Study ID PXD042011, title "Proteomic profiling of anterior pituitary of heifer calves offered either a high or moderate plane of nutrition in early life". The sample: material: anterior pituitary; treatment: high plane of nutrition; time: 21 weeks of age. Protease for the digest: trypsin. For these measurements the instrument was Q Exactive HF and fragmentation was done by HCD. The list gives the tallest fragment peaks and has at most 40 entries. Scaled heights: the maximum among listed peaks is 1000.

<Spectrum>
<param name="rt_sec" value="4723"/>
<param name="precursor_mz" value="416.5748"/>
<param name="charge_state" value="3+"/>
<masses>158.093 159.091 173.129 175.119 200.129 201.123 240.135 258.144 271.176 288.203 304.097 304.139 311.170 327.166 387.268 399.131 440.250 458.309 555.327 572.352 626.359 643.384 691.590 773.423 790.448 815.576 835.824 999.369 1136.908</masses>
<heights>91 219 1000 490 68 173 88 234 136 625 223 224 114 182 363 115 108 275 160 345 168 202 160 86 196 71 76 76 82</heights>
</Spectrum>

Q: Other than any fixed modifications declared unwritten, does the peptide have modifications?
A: No modification to report.

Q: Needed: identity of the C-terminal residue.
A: R, that is, arginine.

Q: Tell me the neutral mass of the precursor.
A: The m/z less the proton mass (1.00728), all multiplied by 3, is 1246.703 Da.

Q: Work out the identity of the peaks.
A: 175.119 y1+ | 288.203 y2+ | 387.268 y3+ | 458.309 y4+ | 572.352 y5+ | 643.384 y6+ | 790.448 y7+ | 201.123 b2+ | 158.093 y1-NH3+ | 271.176 y2-NH3+ | 555.327 y5-NH3+ | 626.359 y6-NH3+ | 773.423 y7-NH3+ | 327.166 b4-H2O+ | 440.250 b5-H2O+ | 173.129 a2+ | 240.135 internal LSG-H2O | 258.144 internal LSG

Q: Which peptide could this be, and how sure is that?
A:
#1 SLSGLFANAVLR	99%

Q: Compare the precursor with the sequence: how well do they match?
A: Error -0.6 ppm vs. calculated m/z 416.5751.

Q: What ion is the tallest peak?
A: The identity of the m/z 173.129 peak is a2+: the first 2 residues (SL), charge 1+, minus CO.

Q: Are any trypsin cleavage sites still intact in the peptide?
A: None present.